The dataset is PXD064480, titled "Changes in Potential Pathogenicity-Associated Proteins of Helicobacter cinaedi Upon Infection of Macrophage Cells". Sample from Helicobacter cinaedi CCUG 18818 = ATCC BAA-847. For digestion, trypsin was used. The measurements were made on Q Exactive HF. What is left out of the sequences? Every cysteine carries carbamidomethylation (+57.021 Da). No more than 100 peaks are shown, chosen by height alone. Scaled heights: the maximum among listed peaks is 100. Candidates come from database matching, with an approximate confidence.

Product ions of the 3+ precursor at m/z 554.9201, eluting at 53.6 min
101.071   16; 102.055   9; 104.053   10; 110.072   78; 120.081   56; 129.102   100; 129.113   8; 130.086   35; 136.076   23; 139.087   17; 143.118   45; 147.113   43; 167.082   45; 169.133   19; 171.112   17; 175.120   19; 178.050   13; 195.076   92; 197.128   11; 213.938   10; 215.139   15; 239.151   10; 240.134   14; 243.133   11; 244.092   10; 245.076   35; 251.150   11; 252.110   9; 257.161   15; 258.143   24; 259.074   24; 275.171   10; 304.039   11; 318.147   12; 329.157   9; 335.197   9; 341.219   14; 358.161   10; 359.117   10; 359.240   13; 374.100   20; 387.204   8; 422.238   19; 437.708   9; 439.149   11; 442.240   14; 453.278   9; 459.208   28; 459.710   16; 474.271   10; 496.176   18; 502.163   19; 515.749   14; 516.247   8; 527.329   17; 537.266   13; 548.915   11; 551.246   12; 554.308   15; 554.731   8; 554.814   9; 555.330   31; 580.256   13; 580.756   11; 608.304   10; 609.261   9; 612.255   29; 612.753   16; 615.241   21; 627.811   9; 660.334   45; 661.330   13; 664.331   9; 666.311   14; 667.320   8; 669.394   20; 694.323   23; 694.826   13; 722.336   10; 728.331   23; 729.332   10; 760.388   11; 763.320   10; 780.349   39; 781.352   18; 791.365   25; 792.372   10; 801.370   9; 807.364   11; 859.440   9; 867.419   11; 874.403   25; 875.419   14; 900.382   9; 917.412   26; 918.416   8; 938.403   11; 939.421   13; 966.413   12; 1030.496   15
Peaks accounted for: y(1) at 147.113, y(2) at 275.171, y(3) at 422.238, y(4) at 537.266, y(5) at 666.311, y(6) at 780.349, y(7) at 917.412, y(7)++ at 459.208, y(8) at 1030.496, y(8)++ at 515.749, y(11)++ at 694.323, y(1)-H2O at 129.102, y(1)-NH3 at 130.086, y(2)-H2O at 257.161, y(2)-NH3 at 258.143, y(6)-NH3 at 763.320, y(7)-NH3 at 900.382, y(10)-H2O++ at 627.811, b(2)-NH3 at 259.074, b(3)-NH3 at 374.100, b(4)-H2O at 502.163, b(5)-H2O at 615.241, b(6)-H2O at 728.331, b(10)-H2O++ at 612.255, a(1) at 101.071, p-H2O+++ at 548.915, int(DEI) at 358.161, int(NED) at 359.117, int(HNED) at 496.176, imm(E) at 102.055, imm(M) at 104.053, imm(H) at 110.072, imm(F) at 120.081, y(7)++ 13C at 459.710, y(8)++ 13C at 516.247, b(10)-H2O++ 13C at 612.753, y(11)++ 13C at 694.826, b(6)-H2O 13C at 729.332, y(6) 13C at 781.352, y(7) 13C at 918.416
What it could be: {"QM(ox)DEILHNEDFQK": "99%"}
Monoisotopic mass: 1661.7355 Da
Matched intensity: 48%
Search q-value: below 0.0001
Protein: Type VI secretion protein, EvpB/VC_A0108 family (evpB, A0AAI8MPS7)
Protein's organism: Helicobacter cinaedi